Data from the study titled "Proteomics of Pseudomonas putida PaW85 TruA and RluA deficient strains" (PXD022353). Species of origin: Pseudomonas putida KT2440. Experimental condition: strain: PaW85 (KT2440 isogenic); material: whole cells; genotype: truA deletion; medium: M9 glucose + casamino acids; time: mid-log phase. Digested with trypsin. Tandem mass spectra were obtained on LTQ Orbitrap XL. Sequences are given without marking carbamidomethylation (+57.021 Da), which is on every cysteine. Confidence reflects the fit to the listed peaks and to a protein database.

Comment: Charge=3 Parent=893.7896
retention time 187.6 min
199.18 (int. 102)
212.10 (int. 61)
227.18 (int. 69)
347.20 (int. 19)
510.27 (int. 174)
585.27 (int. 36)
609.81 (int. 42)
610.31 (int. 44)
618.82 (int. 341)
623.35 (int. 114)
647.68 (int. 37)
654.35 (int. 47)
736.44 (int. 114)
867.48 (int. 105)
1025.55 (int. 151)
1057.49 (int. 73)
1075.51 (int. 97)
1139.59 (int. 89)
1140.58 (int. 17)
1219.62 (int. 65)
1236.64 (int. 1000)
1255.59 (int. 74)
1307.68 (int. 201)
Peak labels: 347.20 (y3 +ATR); 510.27 (y4 +Y); 623.35 (y5 +I); 736.44 (y6 +L); 867.48 (y7 +M); 1025.55 (y9 +GT); 1139.59 (y10 +N); 1236.64 (y11 +P); 618.82 (y11²⁺); 1307.68 (y12 +A); 227.18 (b2 +IL); 1075.51 (b10); 1219.62 (y11-NH3); 609.81 (y11-H2O²⁺); 610.31 (y11-NH3²⁺); 199.18 (a2); 212.10 (int. PN)
Proposed sequence: ILSETSLDESPTVAPNGTMLIYATR
Probability: 0.90
Theoretical neutral mass: 2678.3473 Da; Precursor mass error: -0.1 ppm; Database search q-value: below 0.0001; From protein: Tol-Pal system protein TolB (tolB, P0A173); Location: 372-396; Measured neutral mass: 2678.347 Da